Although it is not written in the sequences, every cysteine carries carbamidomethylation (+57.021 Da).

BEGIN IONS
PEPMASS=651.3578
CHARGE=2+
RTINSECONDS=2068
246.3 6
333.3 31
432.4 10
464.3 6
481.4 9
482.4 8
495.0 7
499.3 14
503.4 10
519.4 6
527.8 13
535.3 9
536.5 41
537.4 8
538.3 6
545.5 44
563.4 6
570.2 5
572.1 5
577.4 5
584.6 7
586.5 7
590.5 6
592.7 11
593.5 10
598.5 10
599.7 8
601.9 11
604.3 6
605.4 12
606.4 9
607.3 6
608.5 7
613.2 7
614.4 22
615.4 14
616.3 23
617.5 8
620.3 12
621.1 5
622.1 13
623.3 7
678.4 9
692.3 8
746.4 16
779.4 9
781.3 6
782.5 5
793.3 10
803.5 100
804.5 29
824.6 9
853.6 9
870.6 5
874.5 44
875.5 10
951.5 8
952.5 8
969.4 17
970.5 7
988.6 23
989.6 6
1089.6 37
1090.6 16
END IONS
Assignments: 246.3 y2 | 333.3 y3 | 432.4 y4 | 503.4 y5 | 746.4 y7 | 803.5 y8 | 874.5 y9 | 988.6 y10 | 495.0 y10^2 | 1089.6 y11 | 545.5 y11^2 | 601.9 y12^2 | 499.3 b5 | 870.6 b9 | 969.4 b10 | 614.4 y6-17 | 536.5 y11-18^2 | 481.4 b5-18 | 781.3 b8-18 | 951.5 b10-18 | 804.5 y8+i | 875.5 y9+i | 989.6 y10+i | 1090.6 y11+i
Peptide call: VLTNAGDQAVSVK 99%
Modified residues: none
Calculated monoisotopic mass: 1300.6987 Da
Precursor error: +1.8 ppm
Share of listed intensity explained: 61%
Backbone bonds with an ion: 10 of 12
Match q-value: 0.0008
Termini: one end was not made by the enzyme

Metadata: The biological material was derived from Arabidopsis thaliana. Conditions of this sample: strain: Col-0; material: whole seedlings; genotype: overexpression of GFP-ΔMRF7 (lacking DUF593); treatment: GFP-Trap pull-down; time: 2 weeks; medium: half-strength MS agar; extract: GFP-Trap co-immunoprecipitate, in-gel trypsin digest. Protein digestion was performed with trypsin. Instrument: LTQ Orbitrap Velos, CID. MS2 resolution: low (0.5 m/z tolerance).